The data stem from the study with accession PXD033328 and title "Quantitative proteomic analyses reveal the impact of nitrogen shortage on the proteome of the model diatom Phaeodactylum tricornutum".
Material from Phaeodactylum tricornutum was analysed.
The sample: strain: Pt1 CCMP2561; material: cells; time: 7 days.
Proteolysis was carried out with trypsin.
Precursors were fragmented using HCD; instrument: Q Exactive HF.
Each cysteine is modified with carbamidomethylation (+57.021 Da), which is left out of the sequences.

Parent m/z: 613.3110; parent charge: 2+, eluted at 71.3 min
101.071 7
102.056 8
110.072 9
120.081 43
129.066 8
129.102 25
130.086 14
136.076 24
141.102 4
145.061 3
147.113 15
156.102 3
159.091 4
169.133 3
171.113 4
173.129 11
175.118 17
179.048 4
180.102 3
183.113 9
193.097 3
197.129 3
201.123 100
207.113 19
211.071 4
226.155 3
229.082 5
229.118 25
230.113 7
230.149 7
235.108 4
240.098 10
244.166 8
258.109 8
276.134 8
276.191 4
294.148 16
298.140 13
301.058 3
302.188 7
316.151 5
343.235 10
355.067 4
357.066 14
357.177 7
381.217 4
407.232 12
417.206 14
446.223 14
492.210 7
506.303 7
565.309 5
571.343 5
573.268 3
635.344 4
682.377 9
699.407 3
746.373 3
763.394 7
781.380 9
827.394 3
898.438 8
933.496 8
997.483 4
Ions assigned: {"y1 +K": 147.113, "y2 +M[Oxidation]": 294.148, "y3 +L": 407.232, "y4 +V": 506.303, "y5 +E": 635.344, "y6 +Q": 763.394, "b2 +DL": 229.118, "b3 +S": 316.151, "y1-H2O": 129.102, "y1-NH3": 130.086, "y2-CH4SO": 230.149, "y3-CH4SO": 343.235, "y5-CH4SO": 571.343, "y6-CH4SO": 699.407, "y6-NH3": 746.373, "b3-H2O": 298.140, "b5-H2O": 573.268, "a2": 201.123, "int. SF-CO": 207.113, "int. QE-CO": 230.113, "int. SF": 235.108, "int. QE-H2O": 240.098, "int. QE": 258.109, "int. FQ": 276.134, "int. QEV": 357.177, "int. SFQE": 492.210, "imm. Q": 101.071, "imm. E": 102.056, "imm. F": 120.081}
Putative peptide: DLSFQEVLM[Oxidation]K
Probability: 99%
Modified residues: oxidation on M9
Elemental formula: C54H88N12O18S
Theoretical neutral mass: 1224.6060 Da
Matched intensity: 63%
Backbone bonds with an ion: 8 of 9
Order not fixed by the main ion series: D1-L2